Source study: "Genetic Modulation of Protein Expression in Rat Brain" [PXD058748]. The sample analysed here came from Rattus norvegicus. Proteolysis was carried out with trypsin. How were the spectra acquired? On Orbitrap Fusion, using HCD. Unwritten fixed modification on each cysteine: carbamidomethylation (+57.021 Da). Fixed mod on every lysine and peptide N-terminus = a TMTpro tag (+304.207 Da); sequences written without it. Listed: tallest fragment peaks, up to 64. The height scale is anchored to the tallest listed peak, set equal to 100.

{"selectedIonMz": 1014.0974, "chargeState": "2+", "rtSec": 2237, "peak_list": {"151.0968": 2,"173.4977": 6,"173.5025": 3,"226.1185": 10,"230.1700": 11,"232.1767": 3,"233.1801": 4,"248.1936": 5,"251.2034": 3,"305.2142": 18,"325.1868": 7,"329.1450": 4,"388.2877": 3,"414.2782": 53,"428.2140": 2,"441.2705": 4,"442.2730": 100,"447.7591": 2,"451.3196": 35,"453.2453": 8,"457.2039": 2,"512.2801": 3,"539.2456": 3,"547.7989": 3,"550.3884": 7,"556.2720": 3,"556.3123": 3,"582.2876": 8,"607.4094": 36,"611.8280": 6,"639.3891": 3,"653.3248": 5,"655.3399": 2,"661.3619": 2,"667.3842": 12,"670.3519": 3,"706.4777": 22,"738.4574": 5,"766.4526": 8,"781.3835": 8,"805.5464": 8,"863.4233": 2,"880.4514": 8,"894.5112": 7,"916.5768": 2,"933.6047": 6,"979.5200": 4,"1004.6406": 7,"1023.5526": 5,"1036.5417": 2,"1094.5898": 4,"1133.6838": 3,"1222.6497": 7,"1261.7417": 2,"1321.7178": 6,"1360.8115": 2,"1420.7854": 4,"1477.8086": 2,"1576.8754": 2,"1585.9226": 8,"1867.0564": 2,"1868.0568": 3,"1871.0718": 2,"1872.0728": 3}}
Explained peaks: y1 = 451.3196, y2 = 550.3884, y3 = 607.4094, y4 = 706.4777, y5 = 805.5464, y6 = 933.6047, y7 = 1004.6406, y8 = 1133.6838, y9 = 1261.7417, y10 = 1360.8115, y12 = 1585.9226, b1 = 442.2730, b3 = 667.3842, b4 = 766.4526, b5 = 894.5112, b6 = 1023.5526, b6^2+ = 512.2801, b7 = 1094.5898, b7^2+ = 547.7989, b8 = 1222.6497, b8^2+ = 611.8280, b9 = 1321.7178, b9^2+ = 661.3619, b10 = 1420.7854, b11 = 1477.8086, b12 = 1576.8754, y6-NH3 = 916.5768, a1 = 414.2782, a3 = 639.3891, a4 = 738.4574, int. PQ = 226.1185, int. PQV = 325.1868, int. QEA = 329.1450, int. VQEA = 428.2140, int. PQVQ = 453.2453, int. QEAQ = 457.2039, int. PQVQE = 582.2876, int. PQVQEA = 653.3248, intact tag = 305.2142
Candidate: HPQVQEAQVVGVK (0.99)
PTMs: only the fixed ones
Elemental formula: C78[13C]14H153N21[15N]4O25
Calculated mass: 2026.1821 Da
Error: -0.9 ppm
Bonds covered: 11 of 12
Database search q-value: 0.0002
Neutral mass: 2026.180 Da
Residues whose order the peaks leave open: P2-Q3